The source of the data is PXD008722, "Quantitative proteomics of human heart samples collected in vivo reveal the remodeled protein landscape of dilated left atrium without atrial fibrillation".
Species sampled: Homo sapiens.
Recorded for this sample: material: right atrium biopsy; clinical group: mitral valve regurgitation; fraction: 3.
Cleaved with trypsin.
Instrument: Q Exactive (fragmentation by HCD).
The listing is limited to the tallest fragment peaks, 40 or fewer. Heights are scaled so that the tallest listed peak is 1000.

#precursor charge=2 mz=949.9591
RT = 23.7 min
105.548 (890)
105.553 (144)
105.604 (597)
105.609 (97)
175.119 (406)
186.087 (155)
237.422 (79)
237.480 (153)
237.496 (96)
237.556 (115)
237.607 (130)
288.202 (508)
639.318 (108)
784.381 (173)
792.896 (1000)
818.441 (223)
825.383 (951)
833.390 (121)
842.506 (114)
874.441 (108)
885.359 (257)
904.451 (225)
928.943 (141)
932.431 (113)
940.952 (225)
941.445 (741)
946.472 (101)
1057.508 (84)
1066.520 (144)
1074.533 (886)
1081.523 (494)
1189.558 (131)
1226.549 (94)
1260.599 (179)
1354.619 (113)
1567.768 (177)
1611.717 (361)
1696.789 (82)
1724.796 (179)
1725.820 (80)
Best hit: GQEPARADQLC(+57.02)QQELR
Estimated confidence: 99%
Other possibilities: none
Monoisotopic mass: 1897.9065 Da; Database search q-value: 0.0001; Species: Homo sapiens
Fragment ions:
105.548 (890) ?
105.553 (144) ?
105.604 (597) ?
105.609 (97) ?
175.119 (406) y1
186.087 (155) b2
237.422 (79) ?
237.480 (153) ?
237.496 (96) ?
237.556 (115) ?
237.607 (130) ?
288.202 (508) y2
639.318 (108) b6
784.381 (173) y13-NH3²⁺
792.896 (1000) y13²⁺
818.441 (223) ?
825.383 (951) b8
833.390 (121) y6
842.506 (114) ?
874.441 (108) ?
885.359 (257) ?
904.451 (225) ?
928.943 (141) ?
932.431 (113) ?
940.952 (225) p-H2O²⁺
941.445 (741) p-NH3²⁺
946.472 (101) y7
1057.508 (84) y8-NH3
1066.520 (144) b10
1074.533 (886) y8
1081.523 (494) ?
1189.558 (131) y9
1226.549 (94) b11
1260.599 (179) y10
1354.619 (113) b12
1567.768 (177) y13-NH3
1611.717 (361) b14
1696.789 (82) y14-NH3
1724.796 (179) b15
1725.820 (80) ?